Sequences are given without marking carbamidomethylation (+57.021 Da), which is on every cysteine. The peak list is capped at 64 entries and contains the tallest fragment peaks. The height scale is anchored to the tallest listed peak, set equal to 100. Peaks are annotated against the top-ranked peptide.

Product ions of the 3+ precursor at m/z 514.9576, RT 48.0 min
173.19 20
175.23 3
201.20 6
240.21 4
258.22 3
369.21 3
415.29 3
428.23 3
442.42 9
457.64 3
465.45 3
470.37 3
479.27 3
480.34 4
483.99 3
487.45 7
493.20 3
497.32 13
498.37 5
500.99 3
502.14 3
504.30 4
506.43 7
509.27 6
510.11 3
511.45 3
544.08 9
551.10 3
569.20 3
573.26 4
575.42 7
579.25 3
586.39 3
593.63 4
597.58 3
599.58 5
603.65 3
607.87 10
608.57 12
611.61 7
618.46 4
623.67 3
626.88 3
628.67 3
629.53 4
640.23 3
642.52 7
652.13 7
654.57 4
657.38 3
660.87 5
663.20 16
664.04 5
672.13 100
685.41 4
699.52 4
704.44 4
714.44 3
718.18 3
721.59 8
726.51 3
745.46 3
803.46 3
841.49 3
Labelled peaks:
175.23 y1
504.30 y4
575.42 y5
704.44 y6
544.08 y9++
607.87 y10++
672.13 y11++
721.59 y12++
201.20 b2
726.51 b6
442.42 y11-H2O+++
173.19 a2
663.20 y11-H2O++ or y11-NH3++
Hits:
1. TVQQLRIEASIER | near certain
Modified residues: none | Formula: C65H115N21O22 | Calculated monoisotopic mass: 1541.8526 Da | Error: -1.0 ppm | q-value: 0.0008 | Protein match: Guanine nucleotide-binding protein subunit gamma (GNG12, A0A6J0TRJ2) | Protein positions: 20-32 | Species: Pogona vitticeps | Order taken from the database: L5-R6, S10-E12

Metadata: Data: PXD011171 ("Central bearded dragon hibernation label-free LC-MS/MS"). Source species: Pogona vitticeps. Proteins were subjected to digestion with trypsin. Data acquired on Orbitrap Fusion Lumos. Low-resolution MS/MS; allow 0.5 m/z on fragment masses.